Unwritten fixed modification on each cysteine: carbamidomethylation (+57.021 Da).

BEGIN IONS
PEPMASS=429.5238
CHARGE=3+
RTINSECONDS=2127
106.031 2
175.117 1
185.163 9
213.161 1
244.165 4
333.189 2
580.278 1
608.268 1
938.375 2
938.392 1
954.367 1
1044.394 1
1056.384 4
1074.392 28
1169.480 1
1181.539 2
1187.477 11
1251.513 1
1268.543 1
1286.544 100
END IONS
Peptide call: VIGSGCNLDSAR + a potassium ion in place of a proton (+37.956 Da) (site open) (speculative)
Precursor neutral mass: 1285.550 Da
Interpreted peaks:
175.117: y1
185.163: a2
213.161: b2
333.189: y3
954.367: b9
1056.384: y10-H2O
1074.392: y10
1169.480: y11-H2O
1187.477: y11
1286.544: precursor

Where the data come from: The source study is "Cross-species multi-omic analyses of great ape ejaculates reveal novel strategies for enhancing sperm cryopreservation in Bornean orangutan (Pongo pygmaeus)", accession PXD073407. Organisms in this study: Pan troglodytes and Pongo pygmaeus. Sample details: material: sperm cells. The digesting enzyme was trypsin. The spectra were recorded on Orbitrap Fusion.